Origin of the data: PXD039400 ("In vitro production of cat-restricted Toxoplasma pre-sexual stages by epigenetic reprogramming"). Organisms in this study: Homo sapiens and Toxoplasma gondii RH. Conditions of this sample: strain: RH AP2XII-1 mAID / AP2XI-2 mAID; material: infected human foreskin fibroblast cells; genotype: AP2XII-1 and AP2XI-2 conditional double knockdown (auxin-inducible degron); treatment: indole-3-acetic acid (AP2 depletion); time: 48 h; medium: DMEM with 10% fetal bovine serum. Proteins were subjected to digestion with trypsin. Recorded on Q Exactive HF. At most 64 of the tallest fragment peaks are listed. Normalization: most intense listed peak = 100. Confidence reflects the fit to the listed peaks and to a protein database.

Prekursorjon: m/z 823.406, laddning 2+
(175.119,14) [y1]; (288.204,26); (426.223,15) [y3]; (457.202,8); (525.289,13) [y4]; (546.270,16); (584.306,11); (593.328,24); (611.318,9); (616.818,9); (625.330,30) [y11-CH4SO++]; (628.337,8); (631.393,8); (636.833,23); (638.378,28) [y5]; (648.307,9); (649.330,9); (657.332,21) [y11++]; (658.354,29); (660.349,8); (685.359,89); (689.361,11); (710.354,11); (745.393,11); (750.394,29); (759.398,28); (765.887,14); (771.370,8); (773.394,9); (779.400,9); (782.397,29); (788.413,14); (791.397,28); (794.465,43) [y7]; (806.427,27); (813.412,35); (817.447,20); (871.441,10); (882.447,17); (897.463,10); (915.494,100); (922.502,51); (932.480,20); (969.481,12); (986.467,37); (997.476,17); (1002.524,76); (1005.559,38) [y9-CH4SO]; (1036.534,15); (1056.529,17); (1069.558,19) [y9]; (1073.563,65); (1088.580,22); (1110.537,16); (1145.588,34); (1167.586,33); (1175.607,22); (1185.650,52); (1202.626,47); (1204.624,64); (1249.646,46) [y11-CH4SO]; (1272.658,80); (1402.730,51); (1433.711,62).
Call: QGFPM[Oxidation]M[Oxidation]QGVLVNHR
Confidence in the match: 90%
Mods: oxidation on M5 and oxidation on M6 | Calculated monoisotopic mass: 1644.7865 Da | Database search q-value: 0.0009 | Protein match: 40S ribosomal protein S6 (BN1205_008650, B9PVR5) | Location: 59-72 | Taxon: Toxoplasma gondii